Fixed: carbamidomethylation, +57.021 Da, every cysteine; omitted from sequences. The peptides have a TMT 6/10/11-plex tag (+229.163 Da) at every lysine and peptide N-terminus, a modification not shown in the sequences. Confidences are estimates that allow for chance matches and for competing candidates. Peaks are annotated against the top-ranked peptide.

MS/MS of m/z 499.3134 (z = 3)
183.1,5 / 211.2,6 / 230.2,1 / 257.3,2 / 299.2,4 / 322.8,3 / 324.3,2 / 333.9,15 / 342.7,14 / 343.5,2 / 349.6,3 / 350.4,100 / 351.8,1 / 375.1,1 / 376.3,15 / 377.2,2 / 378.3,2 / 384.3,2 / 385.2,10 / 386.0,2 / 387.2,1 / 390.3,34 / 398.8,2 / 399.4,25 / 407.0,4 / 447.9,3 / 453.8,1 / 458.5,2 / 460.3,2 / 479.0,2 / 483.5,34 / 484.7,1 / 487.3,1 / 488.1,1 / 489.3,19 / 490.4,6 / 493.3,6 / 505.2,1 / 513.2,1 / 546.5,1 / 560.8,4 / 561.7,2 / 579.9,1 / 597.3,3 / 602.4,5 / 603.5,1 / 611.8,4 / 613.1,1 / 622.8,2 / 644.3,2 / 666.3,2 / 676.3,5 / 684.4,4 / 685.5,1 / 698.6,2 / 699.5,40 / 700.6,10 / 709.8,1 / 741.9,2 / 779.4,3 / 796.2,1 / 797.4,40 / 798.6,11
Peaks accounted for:
mz,ion
299.2,b3 2+
333.9,b4-H2O 2+
342.7,b4 2+
350.4,y4 2+
376.3,y1
377.2,y1 isotope
390.3,b5-H2O 2+
399.4,b5 2+
407.0,y5 2+
447.9,b6 2+
489.3,y2
490.4,y2 isotope
560.8,b8 2+
597.3,b3
602.4,y3
603.5,y3 isotope
666.3,b4-H2O
684.4,b4
685.5,b4 isotope
699.5,y4
700.6,y4 isotope
797.4,b5
798.6,b5 isotope
Call: TEHSIPLIK (prob. 0.99)
Explained intensity: 74%; Bond coverage: 6 of 8; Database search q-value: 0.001; Protein match: 40S ribosomal protein S12 (PAPYR_5805, A0ABQ8UL29); Taxon: Paratrimastix pyriformis; Termini: one end was not made by the enzyme; Stretches of unproven order: T1-H3

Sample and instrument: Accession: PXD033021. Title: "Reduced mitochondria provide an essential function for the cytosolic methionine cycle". Source organism: Paratrimastix pyriformis. The sample: material: cells; tmt channels: differential centrifugation subcellular fractions (LOPIT). Cleaved with trypsin. Measured on Orbitrap Fusion (CID). The fragment scans are low resolution (about ±0.5 m/z).